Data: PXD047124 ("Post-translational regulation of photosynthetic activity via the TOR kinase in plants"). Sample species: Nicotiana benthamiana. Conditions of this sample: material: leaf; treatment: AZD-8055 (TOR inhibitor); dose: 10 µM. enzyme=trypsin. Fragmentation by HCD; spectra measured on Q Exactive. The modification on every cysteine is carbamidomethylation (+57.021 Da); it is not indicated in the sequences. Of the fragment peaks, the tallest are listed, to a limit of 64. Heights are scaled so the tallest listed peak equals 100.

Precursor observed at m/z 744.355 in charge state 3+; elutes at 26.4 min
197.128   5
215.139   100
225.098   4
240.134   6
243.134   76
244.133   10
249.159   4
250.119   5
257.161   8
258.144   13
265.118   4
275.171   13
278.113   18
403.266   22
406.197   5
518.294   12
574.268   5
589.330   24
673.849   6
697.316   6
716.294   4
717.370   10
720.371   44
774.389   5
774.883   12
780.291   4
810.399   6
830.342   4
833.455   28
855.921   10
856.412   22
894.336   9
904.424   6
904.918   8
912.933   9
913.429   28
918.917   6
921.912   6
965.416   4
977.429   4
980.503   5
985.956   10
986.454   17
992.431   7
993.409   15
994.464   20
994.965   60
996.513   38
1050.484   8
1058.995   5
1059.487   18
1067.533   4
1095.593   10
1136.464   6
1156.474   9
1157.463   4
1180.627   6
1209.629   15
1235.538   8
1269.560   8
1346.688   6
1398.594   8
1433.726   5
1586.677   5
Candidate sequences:
1. LEYNYN[+0.9840]SHNVYIMADKQK (55%)
2. LEYN[+0.9840]YNSHNVYIMADKQK (40%)
Too few site-determining ions to place the modification firmly.
Precursor neutral mass: 2230.043 Da
Matched peaks under the best match:
197.128   5 = none
215.139   100 = a2
225.098   4 = int(SH)
240.134   6 = none
243.134   76 = b2
244.133   10 = none
249.159   4 = none
250.119   5 = int(YN-CO)
257.161   8 = y2-H2O
258.144   13 = y2-NH3
265.118   4 = none
275.171   13 = y2
278.113   18 = int(YN)
403.266   22 = y3
406.197   5 = b3
518.294   12 = y4
574.268   5 = none
589.330   24 = y5
673.849   6 = y11++
697.316   6 = none
716.294   4 = none
717.370   10 = y12++
720.371   44 = y6
774.389   5 = none
774.883   12 = y13++
780.291   4 = none
810.399   6 = none
830.342   4 = none
833.455   28 = y7
855.921   10 = none
856.412   22 = y14++
894.336   9 = none
904.424   6 = y15-H2O++
904.918   8 = y15-NH3++
912.933   9 = none
913.429   28 = y15++
918.917   6 = none
921.912   6 = none
965.416   4 = none
977.429   4 = none
980.503   5 = none
985.956   10 = y16-H2O++
986.454   17 = y16-NH3++
992.431   7 = none
993.409   15 = none
994.464   20 = none
994.965   60 = y16++
996.513   38 = y8
1050.484   8 = y17-H2O++
1058.995   5 = none
1059.487   18 = y17++
1067.533   4 = none
1095.593   10 = y9
1136.464   6 = b9
1156.474   9 = none
1157.463   4 = none
1180.627   6 = none
1209.629   15 = y10
1235.538   8 = b10
1269.560   8 = none
1346.688   6 = y11
1398.594   8 = b11
1433.726   5 = y12
1586.677   5 = none